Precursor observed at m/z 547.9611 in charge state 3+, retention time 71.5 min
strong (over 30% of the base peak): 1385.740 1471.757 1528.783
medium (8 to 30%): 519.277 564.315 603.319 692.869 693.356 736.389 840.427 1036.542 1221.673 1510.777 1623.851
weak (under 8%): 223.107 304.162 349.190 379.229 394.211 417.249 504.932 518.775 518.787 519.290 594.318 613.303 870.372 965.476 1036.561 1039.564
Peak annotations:
y13: 1528.78
y12: 1471.76
y8: 1036.54
y5: 693.36
y6: 840.43
y4: 564.32
y13-18: 1510.78
y12(2+): 736.39
y10: 1221.67
y11(2+): 692.87
y3: 417.25
y8(2+): 518.78
y2: 304.16
internal YGK: 349.19
Suggested sequence: LGSYGKPVFEFIER
Assignment confidence: very strong
Other possibilities: n/a
PTMs: none
Elemental formula: C78H116N18O21
Backbone bonds with an ion: 10 of 13
Neutral mass: 1640.861 Da

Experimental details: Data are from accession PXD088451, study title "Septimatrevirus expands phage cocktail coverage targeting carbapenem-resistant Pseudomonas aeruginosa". The protease here was trypsin. Measured on timsTOF HT.